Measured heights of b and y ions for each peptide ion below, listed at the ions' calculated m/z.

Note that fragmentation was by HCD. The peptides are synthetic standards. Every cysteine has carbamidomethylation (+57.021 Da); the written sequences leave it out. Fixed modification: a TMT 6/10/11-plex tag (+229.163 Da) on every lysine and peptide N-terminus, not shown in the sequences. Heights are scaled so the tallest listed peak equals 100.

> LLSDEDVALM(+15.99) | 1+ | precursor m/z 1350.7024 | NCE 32
  1185.656  30 [b9]
  1072.572  67 [b8]
  1001.535  50 [b7]
  902.467  100 [b6]
  787.440  12 [b5]
  658.397  30 [b4]
  543.370  7 [b3]
  456.338  15 [b2]
  343.254  14 [b1]
  166.053  2 [y1]

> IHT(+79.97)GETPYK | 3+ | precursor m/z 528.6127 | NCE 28
  948.439  3 [b6]
  847.391  11 [b5]
  737.440  16 [y4]
  636.392  100 [y3]
  539.339  26 [y2]
  480.313  18 [b2]
  474.723  47 [b6 2+]
  424.199  54 [b5 2+]
  376.276  22 [y1]
  369.223  41 [y4 2+]
  359.678  7 [b4 2+]
  343.254  3 [b1]
  331.167  4 [b3 2+]
  318.700  99 [y3 2+]
  270.173  2 [y2 2+]
  240.660  2 [b2 2+]

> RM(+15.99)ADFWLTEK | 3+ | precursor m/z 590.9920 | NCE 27
  1165.603  2 [b7]
  1052.598  31 [y6]
  905.529  5 [y5]
  866.439  4 [b5]
  719.450  25 [y4]
  698.350  12 [b9 2+]
  633.829  22 [b8 2+]
  606.366  87 [y3]
  584.316  13 [y7 2+]
  583.305  91 [b7 2+]
  526.763  45 [b6 2+]
  505.318  31 [y2]
  453.268  3 [y5 2+]
  433.723  9 [b5 2+]
  376.276  24 [y1]
  360.229  5 [y4 2+]
  360.189  100 [b4 2+]
  303.687  8 [y3 2+]
  267.157  2 [b2 2+]

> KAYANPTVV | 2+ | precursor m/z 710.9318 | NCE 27
  1204.709  1 [b7]
  1006.609  11 [b5]
  892.566  2 [b4]
  821.529  1 [b3]
  652.392  100 [b8 2+]
  602.858  100 [b7 2+]
  587.428  2 [b1]
  552.334  8 [b6 2+]
  529.298  2 [y5]
  503.808  30 [b5 2+]
  446.786  3 [b4 2+]
  415.255  15 [y4]
  217.155  4 [y2]

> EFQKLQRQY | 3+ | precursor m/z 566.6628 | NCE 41
  1192.700  7 [y7]
  707.383  15 [y5]
  694.924  5 [b7 2+]
  670.388  22 [y8 2+]
  634.340  30 [b3]
  616.874  43 [b6 2+]
  594.299  14 [y4]
  552.845  39 [b5 2+]
  506.281  27 [b2]
  496.302  100 [b4 2+]
  466.241  9 [y3]
  359.213  51 [b1]
  182.081  21 [y1]

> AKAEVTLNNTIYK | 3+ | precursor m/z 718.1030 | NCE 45
  1058.661  7 [b6]
  981.557  3 [y6]
  957.613  8 [b5]
  867.514  3 [y5]
  858.545  27 [b4]
  753.471  8 [y4]
  729.502  9 [b3]
  700.419  8 [b9 2+]
  658.465  11 [b2]
  652.423  17 [y3]
  643.398  14 [b8 2+]
  586.376  9 [b7 2+]
  539.339  65 [y2]
  529.834  40 [b6 2+]
  479.310  30 [b5 2+]
  429.776  100 [b4 2+]
  376.276  47 [y1]
  365.255  11 [b3 2+]
  329.736  6 [b2 2+]
  301.207  12 [b1]

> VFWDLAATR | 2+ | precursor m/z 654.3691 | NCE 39
  1032.572  9 [b7]
  979.500  38 [y8]
  961.534  19 [b6]
  890.497  23 [b5]
  832.431  14 [y7]
  777.413  89 [b4]
  662.386  8 [b3]
  646.352  11 [y6]
  531.325  100 [y5]
  476.307  25 [b2]
  418.241  8 [y4]
  347.204  5 [y3]
  329.239  50 [b1]
  276.167  7 [y2]
  175.119  45 [y1]